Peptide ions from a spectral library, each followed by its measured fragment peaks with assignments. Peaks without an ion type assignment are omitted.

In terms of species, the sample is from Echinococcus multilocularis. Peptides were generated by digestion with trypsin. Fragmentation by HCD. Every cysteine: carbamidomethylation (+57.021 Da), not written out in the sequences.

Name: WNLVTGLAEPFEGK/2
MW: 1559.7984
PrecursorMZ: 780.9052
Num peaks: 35
120.081 47 immonium F
129.102 31 y1-18
130.087 9 y1-17
147.113 14 y1
157.134 9 int(LA-28)
159.092 68 immonium W
171.113 6 int(GL)
173.128 6 int(VT-28)
185.128 6 int(LA)
185.165 25 int(LV-28)
200.140 7 int(NL-28)
201.123 16 int(VT)
204.134 13 y2
213.160 11 int(LV)
217.133 8 int(PF-28)
228.134 9 int(NL)
245.129 11 int(PF)
284.103 55 b2-17
301.129 100 b2
315.167 9 y3-18
333.177 12 y3
374.170 16 int(EPF)
397.187 11 b3-17
414.213 39 b3
431.191 6 int(PFEG)
559.291 10 y5-18
577.298 96 y5
688.331 13 y6-18
706.345 8 y6
777.376 16 y7
890.455 5 y8
947.481 19 y9
1048.532 37 y10
1147.596 12 y11
1260.688 6 y12
Certainty: 99%

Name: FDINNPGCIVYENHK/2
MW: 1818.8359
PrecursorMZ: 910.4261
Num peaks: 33
129.102 21 y1-18
136.076 30 immonium Y
147.113 13 y1
201.123 12 int(DI-28)
228.134 27 int(IN)
229.093 27 int(NN)
229.118 10 int(DI)
235.107 22 a2
252.108 9 int(NH)
263.103 48 b2
266.161 11 y2-18
284.172 21 y2
342.176 12 int(INN)
381.189 11 y3-17
398.215 24 y3
428.197 22 int(PGCI)
490.231 18 b4
509.247 9 y4-18
510.230 7 y4-17
527.263 33 y4
587.250 19 b5-17
604.269 12 b5
608.794 25 y10^2+
672.313 8 y5-18
673.296 14 y5-17
690.321 61 y5
772.361 10 y6-17
789.390 33 y6
902.478 17 y7
1119.529 22 y9
1198.560 9 y10-18
1199.560 26 y10-17
1216.578 100 y10
Certainty: 99%

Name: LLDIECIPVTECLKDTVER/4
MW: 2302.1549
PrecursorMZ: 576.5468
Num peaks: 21
175.119 82 y1
199.181 40 a2
227.176 19 b2
298.176 15 int(PVT)
342.202 41 b3
403.164 16 int(IEC)
471.241 18 int(LDIE)
482.914 20 y12^3+
504.280 43 y4
510.761 15 y8^2+
584.330 18 b5
619.305 46 y5
625.806 69 y10^2+
675.339 25 y11^2+
723.867 100 y12^2+
744.359 17 b6
747.402 42 y6
860.488 23 y7
1020.514 32 y8
1149.555 21 y9
1250.602 36 y10
Certainty: 99%